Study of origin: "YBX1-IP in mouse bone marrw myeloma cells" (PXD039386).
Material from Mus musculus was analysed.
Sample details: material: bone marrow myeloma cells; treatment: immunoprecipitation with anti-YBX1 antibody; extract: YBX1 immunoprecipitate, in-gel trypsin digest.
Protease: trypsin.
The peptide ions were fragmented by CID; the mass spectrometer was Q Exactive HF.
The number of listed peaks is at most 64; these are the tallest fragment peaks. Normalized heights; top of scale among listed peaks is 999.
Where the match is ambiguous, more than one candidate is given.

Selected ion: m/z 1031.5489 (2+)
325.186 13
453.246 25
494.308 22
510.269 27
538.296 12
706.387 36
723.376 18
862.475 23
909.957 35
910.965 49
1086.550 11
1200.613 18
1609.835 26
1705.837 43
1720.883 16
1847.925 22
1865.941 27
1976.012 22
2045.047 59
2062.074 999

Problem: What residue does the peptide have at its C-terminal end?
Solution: Residue: lysine (K).

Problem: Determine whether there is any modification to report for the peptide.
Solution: No modification to report.

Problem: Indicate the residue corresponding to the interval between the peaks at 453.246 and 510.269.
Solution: The spacing comes out at 57.023. That corresponds to glycine (G), residue mass 57.021.

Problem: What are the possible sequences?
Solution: PVQQGPVGVNVTYGGDHIPK
Estimated confidence: confident
Close rivals: -

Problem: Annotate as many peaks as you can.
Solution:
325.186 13 b3
453.246 25 b4
494.308 22 y4
510.269 27 b5
538.296 12 none
706.387 36 b7
723.376 18 y7
862.475 23 b9
909.957 35 b18++
910.965 49 none
1086.550 11 y10
1200.613 18 y11
1609.835 26 y16
1705.837 43 b17
1720.883 16 y17-NH3
1847.925 22 y18-H2O
1865.941 27 y18
1976.012 22 none
2045.047 59 none
2062.074 999 prec

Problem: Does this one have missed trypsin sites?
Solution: None present.

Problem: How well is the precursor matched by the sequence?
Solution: Referenced to the computed m/z of 1031.5394, the error is +9.2 ppm.

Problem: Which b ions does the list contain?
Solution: b3, b4, b5, b7, b9, b17 and b18.